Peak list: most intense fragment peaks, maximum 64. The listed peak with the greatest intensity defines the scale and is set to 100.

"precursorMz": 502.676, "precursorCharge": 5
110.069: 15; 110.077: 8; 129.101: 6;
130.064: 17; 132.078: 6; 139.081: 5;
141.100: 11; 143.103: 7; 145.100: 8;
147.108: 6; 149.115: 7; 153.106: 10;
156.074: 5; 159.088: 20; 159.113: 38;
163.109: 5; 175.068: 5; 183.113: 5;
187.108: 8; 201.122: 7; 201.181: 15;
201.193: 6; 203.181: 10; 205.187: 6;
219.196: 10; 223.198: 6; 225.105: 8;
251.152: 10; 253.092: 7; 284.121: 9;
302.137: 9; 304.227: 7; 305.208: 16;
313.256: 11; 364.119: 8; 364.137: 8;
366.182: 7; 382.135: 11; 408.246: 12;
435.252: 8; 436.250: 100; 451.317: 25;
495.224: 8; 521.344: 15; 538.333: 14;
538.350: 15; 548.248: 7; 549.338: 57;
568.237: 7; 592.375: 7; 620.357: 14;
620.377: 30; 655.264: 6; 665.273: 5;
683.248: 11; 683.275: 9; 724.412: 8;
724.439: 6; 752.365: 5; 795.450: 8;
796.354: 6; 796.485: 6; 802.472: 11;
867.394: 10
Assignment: [iTRAQ8plex]-MIALSVDSVEDHLAWSK[iTRAQ8plex]
Confidence in the match: 0.90
Not ruled out: -
Formula: C98[13C]14H181N27[15N]2O33S | Intensity explained: 40% | Protein: Peroxiredoxin-6 (PRDX6, A0ABI7WE97) | Protein's organism: Felis catus | Measured neutral mass: 2508.344 Da
Annotation: immonium H 110.07, int SVD 302.14, int EDH 382.14, b1 436.25, y1 451.32, int EDHL 495.22, a2 521.34, y2 538.35, b2 549.34, a3 592.38, b3 620.38, y3 724.44, b5-H2O 802.47

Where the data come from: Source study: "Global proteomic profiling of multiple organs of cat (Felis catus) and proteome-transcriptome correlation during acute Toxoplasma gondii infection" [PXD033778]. Biological source: Felis catus. Digest: trypsin. For these measurements the instrument was TripleTOF 5600.